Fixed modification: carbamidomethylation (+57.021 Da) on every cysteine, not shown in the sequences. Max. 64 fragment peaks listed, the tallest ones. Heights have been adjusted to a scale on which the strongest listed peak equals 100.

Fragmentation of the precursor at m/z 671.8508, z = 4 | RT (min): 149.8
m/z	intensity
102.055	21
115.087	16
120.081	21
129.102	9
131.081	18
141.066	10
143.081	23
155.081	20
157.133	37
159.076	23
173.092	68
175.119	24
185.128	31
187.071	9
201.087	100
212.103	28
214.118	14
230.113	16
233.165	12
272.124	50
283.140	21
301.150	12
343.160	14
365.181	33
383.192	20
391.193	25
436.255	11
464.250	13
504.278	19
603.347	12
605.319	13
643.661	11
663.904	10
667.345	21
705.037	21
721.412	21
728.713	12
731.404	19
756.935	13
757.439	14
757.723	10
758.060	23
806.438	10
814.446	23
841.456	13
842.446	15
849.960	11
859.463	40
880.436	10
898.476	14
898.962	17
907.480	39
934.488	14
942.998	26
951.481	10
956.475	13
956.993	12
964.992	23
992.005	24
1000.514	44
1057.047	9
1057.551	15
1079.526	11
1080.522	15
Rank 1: AEAAASALADADADLEERLKNLRRD [fairly confident]
Mods: none | Precursor mass error: +8.0 ppm | Intensity explained: 64% | Protein match: Charged multivesicular body protein 2a (CHMP2A, O43633) | Location: 198-222 | Protein's organism: Homo sapiens
Matched peaks: 721.41 [y11(2+)], 814.45 [y13(2+)], 907.48 [y15(2+)], 605.32 [y15(3+)], 964.99 [y16(2+)], 643.66 [y16(3+)], 1000.51 [y17(2+)], 667.35 [y17(3+)], 1057.05 [y18(2+)], 705.04 [y18(3+)], 728.71 [y19(3+)], 757.72 [y20(3+)], 201.09 [b2], 272.12 [b3], 343.16 [b4], 898.48 [y15-18(2+)], 898.96 [y15-17(2+)], 956.48 [y16-17(2+)], 992.01 [y17-17(2+)], 173.09 [a2], 115.09 [int AA-28], 131.08 [int AS-28], 141.07 [int AS-18], 143.08 [int AA], 157.13 [int AL-28], 159.08 [int AS], 185.13 [int AL], 187.07 [int AD], 212.10 [int AAS-18], 214.12 [int AAA], 230.11 [int AAS], 301.15 [int AAAS], 102.06 [E immonium], 758.06 [y20(3+) isotope], 1057.55 [y18(2+) isotope]

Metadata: Species sampled: Homo sapiens. Conditions of this sample: material: breast tumour tissue (FFPE) spiked with super-SILAC mix. Which fragmentation method? HCD.